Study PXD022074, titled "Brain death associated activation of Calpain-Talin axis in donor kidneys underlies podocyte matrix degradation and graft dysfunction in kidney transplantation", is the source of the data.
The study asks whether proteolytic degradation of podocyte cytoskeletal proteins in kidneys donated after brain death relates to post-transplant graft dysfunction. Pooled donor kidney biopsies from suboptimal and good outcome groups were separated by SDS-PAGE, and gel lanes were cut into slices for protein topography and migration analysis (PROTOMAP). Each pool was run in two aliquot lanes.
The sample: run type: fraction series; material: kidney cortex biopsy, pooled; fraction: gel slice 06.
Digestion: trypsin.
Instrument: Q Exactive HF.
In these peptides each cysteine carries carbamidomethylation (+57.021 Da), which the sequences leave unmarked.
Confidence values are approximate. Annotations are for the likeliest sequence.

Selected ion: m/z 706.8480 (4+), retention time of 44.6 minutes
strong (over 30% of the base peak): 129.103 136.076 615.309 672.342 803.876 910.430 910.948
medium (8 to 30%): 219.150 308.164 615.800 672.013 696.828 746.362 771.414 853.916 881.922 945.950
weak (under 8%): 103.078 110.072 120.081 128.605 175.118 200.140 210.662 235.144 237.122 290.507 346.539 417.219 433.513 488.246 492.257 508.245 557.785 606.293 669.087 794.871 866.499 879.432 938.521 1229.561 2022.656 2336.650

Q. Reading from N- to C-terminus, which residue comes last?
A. Arginine (R).

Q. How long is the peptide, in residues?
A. 25 amino acid residues.

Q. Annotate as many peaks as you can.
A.
136.076: imm. Y
672.342: y6
803.876: b13^2
910.430: b16^2
308.164: y5^2
945.950: b17^2
771.414: y7
746.362: b12^2
696.828: b11^2
881.922: b15^2
557.785: b9^2
794.871: b13-H2O^2
175.118: y1
237.122: a2
417.219: y3
508.245: b8^2
606.293: b10-H2O^2
110.072: imm. H

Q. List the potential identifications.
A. TYTIRNEHVDYVDVGGAYVGPTQNR (prob. 0.99)

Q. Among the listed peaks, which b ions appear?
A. b8, b9, b11, b12, b13, b15, b16 and b17.

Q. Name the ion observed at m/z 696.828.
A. m/z 696.828 is due to b11^2, that is, the first 11 residues (TYTIRNEHVDY), charge 2+.

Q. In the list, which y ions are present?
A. y1, y3, y5, y6 and y7.